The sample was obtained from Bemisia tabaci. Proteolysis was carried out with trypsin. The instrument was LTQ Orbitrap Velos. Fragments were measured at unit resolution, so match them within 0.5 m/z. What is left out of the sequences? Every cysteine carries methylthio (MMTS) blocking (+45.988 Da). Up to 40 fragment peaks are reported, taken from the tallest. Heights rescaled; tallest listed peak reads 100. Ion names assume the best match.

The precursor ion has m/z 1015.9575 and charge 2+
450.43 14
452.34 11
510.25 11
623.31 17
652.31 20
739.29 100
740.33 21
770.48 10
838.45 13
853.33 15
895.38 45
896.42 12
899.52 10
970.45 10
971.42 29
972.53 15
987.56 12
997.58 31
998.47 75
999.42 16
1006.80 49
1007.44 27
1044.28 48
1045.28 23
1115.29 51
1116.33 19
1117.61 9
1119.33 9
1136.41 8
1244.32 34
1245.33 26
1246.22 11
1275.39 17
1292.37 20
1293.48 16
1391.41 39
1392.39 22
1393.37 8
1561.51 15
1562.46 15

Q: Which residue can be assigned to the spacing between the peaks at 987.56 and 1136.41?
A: Difference 148.85, in line with cysteine (C) with methylthio (MMTS) blocking (residue mass 149.00).

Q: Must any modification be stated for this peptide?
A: No modification to report.

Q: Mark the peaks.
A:
y6	739.29
y10	1115.29
p-H2O++	1006.80
y9	1044.28
y8	895.38
y12	1391.41
y11	1244.32
y11 M+1	1245.33
y9 M+1	1045.28
y12 M+1	1392.39
y6 M+1	740.33
b12	1292.37
y5	652.31
y10 M+1	1116.33
b12-NH3	1275.39
b6-NH3	623.31
b12 M+1	1293.48
y14 M+1	1562.46
y14	1561.51
y7	838.45
b9	987.56
y8 M+1	896.42
b5-NH3	510.25
b9-NH3	970.45
b10-NH3	1119.33
b10	1136.41

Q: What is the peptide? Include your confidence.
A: QLLDGLFEACGVSSDQFR
How sure: 0.90
Runners-up: none